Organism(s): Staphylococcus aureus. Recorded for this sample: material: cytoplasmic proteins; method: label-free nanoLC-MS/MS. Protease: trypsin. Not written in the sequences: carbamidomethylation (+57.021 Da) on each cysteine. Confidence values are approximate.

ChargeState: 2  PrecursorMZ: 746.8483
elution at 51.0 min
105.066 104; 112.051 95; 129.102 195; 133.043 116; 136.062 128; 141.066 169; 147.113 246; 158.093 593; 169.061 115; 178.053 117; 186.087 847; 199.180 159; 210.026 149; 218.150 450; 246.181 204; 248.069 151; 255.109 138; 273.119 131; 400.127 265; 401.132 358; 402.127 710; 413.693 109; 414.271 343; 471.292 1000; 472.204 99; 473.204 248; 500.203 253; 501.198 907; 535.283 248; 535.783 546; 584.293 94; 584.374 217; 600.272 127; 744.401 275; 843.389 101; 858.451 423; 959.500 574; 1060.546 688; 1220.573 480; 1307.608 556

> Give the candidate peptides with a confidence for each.
NASCTTNCIGPVAK
How sure: 99%
Other possibilities: none in contention

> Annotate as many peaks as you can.
471.292 -> y5, 186.087 -> b2, 1060.546 -> y10, 158.093 -> a2, 959.500 -> y9, 1307.608 -> y12, 1220.573 -> y11, 218.150 -> y2, 858.451 -> y8, 414.271 -> y4, 744.401 -> y7, 147.113 -> y1, 584.374 -> y6, 129.102 -> y1-H2O, 248.069 -> internal SC, 255.109 -> b3-H2O, 273.119 -> b3, 133.043 -> imm(C(cam)), 169.061 -> b2-NH3

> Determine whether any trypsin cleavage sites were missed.
No site was missed.

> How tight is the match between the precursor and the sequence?
Since the calculated m/z is 746.8478, the error works out to +0.7 ppm.

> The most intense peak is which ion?
What appears at m/z 471.292 is y5, namely the last 5 residues (GPVAK), charge 1+.

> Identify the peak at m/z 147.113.
m/z 147.113 is y1: the last residue (K), charge 1+.